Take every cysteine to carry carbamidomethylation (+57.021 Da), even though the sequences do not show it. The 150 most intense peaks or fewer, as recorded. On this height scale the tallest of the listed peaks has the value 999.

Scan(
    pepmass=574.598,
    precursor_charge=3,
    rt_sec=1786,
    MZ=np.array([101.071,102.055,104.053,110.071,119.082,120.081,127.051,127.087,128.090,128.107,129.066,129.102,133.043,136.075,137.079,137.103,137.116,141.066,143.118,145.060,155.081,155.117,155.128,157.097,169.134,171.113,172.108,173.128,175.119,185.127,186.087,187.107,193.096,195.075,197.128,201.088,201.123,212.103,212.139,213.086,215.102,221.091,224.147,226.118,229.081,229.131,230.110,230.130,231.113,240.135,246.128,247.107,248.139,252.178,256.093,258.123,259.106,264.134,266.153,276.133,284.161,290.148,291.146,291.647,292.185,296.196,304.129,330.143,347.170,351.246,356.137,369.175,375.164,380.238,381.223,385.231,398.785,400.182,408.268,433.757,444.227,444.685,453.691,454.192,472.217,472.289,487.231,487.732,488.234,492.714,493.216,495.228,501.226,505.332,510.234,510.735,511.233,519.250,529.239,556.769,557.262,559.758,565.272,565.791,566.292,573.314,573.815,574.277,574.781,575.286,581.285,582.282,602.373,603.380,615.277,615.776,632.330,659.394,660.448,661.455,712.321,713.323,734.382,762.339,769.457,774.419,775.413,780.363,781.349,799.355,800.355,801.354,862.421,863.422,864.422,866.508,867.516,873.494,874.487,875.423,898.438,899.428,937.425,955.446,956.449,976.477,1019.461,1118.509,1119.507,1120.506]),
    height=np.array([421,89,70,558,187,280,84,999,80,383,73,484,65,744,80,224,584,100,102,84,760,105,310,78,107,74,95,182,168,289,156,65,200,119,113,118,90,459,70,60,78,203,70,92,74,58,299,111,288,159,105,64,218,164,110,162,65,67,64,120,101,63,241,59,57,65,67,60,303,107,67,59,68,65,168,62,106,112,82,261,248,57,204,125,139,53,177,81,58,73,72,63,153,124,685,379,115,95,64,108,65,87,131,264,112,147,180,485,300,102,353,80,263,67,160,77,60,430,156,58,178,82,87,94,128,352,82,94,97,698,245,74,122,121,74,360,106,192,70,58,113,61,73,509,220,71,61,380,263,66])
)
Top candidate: GPGYTQYGVSMHCVR[Label:13C(6)15N(4)]
Match probability: 99%
Modifications: a heavy SILAC label on R15; Formula: C67[13C]6H110N18[15N]4O22S2; Monoisotopic mass: 1720.7689 Da; Share of listed intensity explained: 35%; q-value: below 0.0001; Observed mass: 1720.772 Da; Residues whose order the peaks leave open: G1-P2, T5-Q6, G8-V9, C13-V14
Fragment matches:
ion	m/z
y1	185.13
y3	444.23
y4	581.29
y4(2+)	291.15
y5	712.32
y6	799.36
y6(2+)	400.18
y8	955.45
y9	1118.51
y9(2+)	559.76
b2	155.08
b3	212.10
b4	375.16
y6-H2O	781.35
y10-NH3(2+)	615.28
a2	127.09
a4	347.17
int(SMH)	356.14
imm(Q)	101.07
imm(M)	104.05
imm(H)	110.07
imm(C(cam))	133.04
imm(Y)	136.08
a2 M+1	128.09
imm(Y) M+1	137.08
y4(2+) M+1	291.65
y10-NH3(2+) M+1	615.78
y5 M+1	713.32
y6 M+1	800.36
y6 M+2	801.35
y8 M+1	956.45
y9 M+1	1119.51
y9 M+2	1120.51

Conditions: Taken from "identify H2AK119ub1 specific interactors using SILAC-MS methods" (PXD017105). Sample: Homo sapiens. Proteolysis was carried out with trypsin. Recorded with HCD fragmentation (instrument: Q Exactive).